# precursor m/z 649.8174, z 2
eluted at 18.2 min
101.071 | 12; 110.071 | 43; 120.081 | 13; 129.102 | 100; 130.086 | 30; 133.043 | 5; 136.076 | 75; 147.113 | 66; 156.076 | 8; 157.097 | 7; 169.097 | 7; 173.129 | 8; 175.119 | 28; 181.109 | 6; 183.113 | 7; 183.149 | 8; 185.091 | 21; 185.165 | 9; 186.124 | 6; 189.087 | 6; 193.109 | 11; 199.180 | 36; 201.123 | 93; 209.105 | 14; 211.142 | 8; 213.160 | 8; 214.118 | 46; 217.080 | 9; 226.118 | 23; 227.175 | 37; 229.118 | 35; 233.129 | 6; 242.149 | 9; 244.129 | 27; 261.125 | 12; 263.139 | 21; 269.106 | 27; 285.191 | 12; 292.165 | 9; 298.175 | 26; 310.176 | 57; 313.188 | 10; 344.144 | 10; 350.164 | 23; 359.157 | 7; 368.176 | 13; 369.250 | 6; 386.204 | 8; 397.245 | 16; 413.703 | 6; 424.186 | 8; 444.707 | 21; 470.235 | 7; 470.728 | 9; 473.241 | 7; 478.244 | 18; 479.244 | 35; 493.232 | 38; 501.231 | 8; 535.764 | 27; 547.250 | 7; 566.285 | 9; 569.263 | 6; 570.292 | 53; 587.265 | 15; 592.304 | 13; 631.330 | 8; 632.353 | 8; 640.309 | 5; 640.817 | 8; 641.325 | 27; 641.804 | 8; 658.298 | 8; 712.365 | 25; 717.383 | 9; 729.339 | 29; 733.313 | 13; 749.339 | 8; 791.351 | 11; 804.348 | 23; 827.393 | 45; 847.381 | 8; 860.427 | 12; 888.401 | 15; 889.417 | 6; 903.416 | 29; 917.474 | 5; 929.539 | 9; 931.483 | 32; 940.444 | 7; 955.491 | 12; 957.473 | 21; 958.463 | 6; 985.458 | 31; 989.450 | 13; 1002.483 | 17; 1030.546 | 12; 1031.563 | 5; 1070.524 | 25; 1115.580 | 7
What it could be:
* DLDKDAAPYYK: high
Calculated monoisotopic mass: 1297.6190 Da | Error: +0.9 ppm | Intensity explained: 44% | Cleavages seen: 10 of 10 | Residues the ladder does not order: none
What each peak is: y1-18 = 129.102; a2 = 201.123; Y immonium = 136.076; y1 = 147.113; y2 = 310.176; y4 = 570.292; y7 = 827.393; b2 = 229.118; y1-17 = 130.086; b7 = 729.339; y5 = 641.325; y9^2+ = 535.764; y9 = 1070.524; y6 = 712.365; y8^2+ = 478.244; b5 = 587.265; y10^2+ = 592.304; b9 = 989.450; y8 = 955.491; b3 = 344.144; y2-18 = 292.165; precursor-18^2+ = 640.817; internal PYY = 424.186; internal KDAA = 386.204; b6 = 658.298; y3 = 473.241; internal DKD = 359.157; b8^2+ = 413.703; b5-18 = 569.263

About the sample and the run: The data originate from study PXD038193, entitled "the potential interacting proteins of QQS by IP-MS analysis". This sample is of Arabidopsis thaliana origin. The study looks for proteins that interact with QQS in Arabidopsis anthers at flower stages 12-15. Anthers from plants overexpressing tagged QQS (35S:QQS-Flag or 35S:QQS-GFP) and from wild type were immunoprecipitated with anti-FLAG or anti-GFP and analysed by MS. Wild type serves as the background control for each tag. The digest was prepared with trypsin. Tandem mass spectra were obtained on LTQ by means of HCD fragmentation.